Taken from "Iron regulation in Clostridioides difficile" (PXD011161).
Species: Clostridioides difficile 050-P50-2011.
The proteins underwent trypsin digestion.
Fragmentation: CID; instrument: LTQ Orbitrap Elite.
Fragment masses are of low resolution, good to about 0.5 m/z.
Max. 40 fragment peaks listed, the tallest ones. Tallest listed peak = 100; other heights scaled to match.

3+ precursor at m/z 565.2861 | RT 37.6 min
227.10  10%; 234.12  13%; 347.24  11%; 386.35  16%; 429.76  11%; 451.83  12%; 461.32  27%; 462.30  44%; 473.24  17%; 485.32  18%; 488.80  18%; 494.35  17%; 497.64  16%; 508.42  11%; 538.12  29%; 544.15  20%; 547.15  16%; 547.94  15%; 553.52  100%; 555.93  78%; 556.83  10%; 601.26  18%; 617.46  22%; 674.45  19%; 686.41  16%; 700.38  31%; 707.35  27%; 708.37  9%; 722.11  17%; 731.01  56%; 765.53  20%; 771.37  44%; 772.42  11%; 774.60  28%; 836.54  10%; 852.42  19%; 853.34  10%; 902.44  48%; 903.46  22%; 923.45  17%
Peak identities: 234.12 -> y2 | 347.24 -> y3 | 461.32 -> y4 | 707.35 -> y6 | 836.54 -> y7 | 923.45 -> y8 | 462.30 -> y8^2 | 497.64 -> y9^2 | 547.15 -> y10^2 | 601.26 -> b5 | 700.38 -> b6 | 771.37 -> b7 | 386.35 -> b7^2 | 429.76 -> b8^2 | 494.35 -> b9^2 | 617.46 -> b11^2 | 674.45 -> b12^2 | 731.01 -> b13^2 | 774.60 -> b14^2 | 485.32 -> b9-H2O^2 | 765.53 -> b14-H2O^2 | 708.37 -> y6 M+1 | 772.42 -> b7 M+1
Possible identities:
1) IRDTDVASEM[+15.9949]VNLSK 0.99
Mods: oxidation on M10; Theoretical neutral mass: 1692.8353 Da; Precursor error: +0.7 ppm; Matched intensity: 53%; Bonds covered: 9 of 14; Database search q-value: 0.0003; Observed mass: 1692.836 Da; Stretches of unproven order: I1-D5, M10-V11